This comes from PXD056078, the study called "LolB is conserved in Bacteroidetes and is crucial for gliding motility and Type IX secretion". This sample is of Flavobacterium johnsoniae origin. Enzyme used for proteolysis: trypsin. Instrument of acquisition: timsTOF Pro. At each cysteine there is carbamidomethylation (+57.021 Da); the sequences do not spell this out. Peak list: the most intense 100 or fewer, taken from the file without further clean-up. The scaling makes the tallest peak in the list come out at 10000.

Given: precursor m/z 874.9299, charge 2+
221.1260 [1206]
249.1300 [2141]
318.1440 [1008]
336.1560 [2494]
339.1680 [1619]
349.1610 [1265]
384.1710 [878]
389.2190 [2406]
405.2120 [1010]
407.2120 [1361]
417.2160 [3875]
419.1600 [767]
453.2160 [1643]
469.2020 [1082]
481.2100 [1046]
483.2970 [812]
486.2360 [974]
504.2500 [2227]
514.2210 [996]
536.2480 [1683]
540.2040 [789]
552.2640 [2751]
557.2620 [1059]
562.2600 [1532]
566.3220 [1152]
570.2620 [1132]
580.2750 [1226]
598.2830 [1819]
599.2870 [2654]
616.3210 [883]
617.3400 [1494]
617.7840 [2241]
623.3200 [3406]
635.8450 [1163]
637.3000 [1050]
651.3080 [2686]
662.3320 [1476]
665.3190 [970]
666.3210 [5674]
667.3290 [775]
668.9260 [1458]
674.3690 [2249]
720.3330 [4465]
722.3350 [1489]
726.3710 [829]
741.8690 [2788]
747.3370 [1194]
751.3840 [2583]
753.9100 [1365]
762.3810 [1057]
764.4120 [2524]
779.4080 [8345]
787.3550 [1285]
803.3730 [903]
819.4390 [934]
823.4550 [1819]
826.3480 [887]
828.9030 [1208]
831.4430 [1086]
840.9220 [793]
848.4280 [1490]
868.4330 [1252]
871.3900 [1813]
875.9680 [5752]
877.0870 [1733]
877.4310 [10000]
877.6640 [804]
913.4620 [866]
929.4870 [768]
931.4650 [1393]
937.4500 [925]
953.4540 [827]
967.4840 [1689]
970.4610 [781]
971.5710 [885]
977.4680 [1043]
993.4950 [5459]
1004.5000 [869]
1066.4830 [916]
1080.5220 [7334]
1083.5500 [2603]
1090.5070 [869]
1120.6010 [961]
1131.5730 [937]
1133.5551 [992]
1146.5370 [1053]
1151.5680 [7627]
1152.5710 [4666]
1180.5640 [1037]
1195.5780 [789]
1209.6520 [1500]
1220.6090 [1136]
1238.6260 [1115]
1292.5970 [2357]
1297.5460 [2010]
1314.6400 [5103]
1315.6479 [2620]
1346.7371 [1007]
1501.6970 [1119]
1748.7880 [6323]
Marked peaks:
* 221.1260 = a2
* 318.1440 = b3-H2O
* 336.1560 = b3
* 405.2120 = y3
* 417.2160 = b4-H2O
* 580.2750 = b5-H2O
* 598.2830 = b5
* 651.3080 = b6-H2O
* 666.3210 = y5
* 667.3290 = y5 13C
* 741.8690 = y13-H2O²⁺
* 762.3810 = y6-NH3
* 779.4080 = y6
* 871.3900 = b8
* 970.4610 = b9
* 993.4950 = y8
* 1080.5220 = y9
* 1083.5500 = b10
* 1133.5551 = y10-H2O
* 1151.5680 = y10
* 1152.5710 = y10 13C
* 1180.5640 = b11-NH3
* 1314.6400 = y11
* 1315.6479 = y11 13C
Top hit: TFSVYASDVINFTER
Confidence in the match: confident, 99%
PTMs: none | Chemical formula: C79H117N19O26 | Calculated mass: 1747.8417 Da | Precursor mass error: +2.0 ppm | Bond coverage: 9 of 14 | Protein's organism: Flavobacterium johnsoniae | Measured neutral mass: 1747.845 Da | Residues the ladder does not order: T1-S3, N11-F12, T13-R15